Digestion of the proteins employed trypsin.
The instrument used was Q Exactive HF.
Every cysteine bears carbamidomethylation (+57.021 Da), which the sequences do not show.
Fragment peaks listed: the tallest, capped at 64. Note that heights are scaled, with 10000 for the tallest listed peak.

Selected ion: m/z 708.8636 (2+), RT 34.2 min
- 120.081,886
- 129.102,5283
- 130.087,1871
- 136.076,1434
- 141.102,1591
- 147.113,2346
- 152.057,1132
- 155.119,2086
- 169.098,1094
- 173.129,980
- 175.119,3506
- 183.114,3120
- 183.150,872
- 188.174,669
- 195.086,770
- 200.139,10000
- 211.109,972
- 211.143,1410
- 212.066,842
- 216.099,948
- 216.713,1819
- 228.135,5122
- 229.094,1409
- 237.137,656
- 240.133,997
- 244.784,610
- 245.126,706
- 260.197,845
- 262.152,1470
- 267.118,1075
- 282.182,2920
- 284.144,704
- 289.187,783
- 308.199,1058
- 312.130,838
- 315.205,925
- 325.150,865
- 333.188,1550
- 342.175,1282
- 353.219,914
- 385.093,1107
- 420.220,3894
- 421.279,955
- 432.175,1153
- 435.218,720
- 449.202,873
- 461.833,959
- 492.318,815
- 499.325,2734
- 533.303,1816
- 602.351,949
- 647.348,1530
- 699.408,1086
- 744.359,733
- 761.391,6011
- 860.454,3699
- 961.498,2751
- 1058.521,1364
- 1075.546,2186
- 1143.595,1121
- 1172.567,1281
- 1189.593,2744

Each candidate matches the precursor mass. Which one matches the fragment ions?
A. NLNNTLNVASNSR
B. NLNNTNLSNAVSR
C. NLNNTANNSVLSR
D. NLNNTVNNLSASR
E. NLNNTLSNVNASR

Final answer: D, NLNNTVNNLSASR.

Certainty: 99%
Assignments: 175.119 [y1]; 200.139 [a2]; 211.109 [b2-17]; 216.099 [internal NT]; 228.135 [b2]; 229.094 [internal NN]; 245.126 [y2-17]; 262.152 [y2]; 325.150 [b3-17]; 333.188 [y3]; 342.175 [b3]; 420.220 [y4]; 533.303 [y5]; 647.348 [y6]; 744.359 [y7-17]; 761.391 [y7]; 860.454 [y8]; 961.498 [y9]; 1058.521 [y10-17]; 1075.546 [y10]; 1172.567 [y11-17]; 1189.593 [y11]